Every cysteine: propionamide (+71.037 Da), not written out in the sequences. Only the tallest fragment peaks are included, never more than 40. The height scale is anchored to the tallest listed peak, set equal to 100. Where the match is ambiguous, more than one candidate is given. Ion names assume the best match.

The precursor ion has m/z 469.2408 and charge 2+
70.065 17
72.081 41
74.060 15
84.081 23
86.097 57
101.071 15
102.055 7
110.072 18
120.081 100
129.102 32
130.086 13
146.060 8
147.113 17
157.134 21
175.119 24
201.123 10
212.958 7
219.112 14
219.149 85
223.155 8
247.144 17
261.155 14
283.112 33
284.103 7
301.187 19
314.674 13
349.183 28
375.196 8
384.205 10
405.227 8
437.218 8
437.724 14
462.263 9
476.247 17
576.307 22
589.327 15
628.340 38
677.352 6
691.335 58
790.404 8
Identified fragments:
immonium V 72.081
immonium L/I 86.097
immonium F 120.081
y1 175.119
int IS 201.123
a2 219.149
b2 247.144
y3 349.183
y4 462.263
y5 576.307
y6 691.335
y7 790.404
Ranked matches: {"FVDNISSR": "confident, 99%"}
Molecular formula: C40H64N12O14; Calculated monoisotopic mass: 936.4665 Da; Precursor mass error: +0.6 ppm; Matched intensity: 52%; Bonds covered: 6 of 7; Species: Bos taurus

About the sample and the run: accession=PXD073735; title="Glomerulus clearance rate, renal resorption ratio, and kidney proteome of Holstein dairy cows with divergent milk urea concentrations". Sample from Bos taurus. Conditions of this sample: strain: German Holstein; material: kidney cortex and medulla; medium: total mixed ration, 15% crude protein. Protease for the digest: trypsin. Mass spectrometer: Q Exactive HF.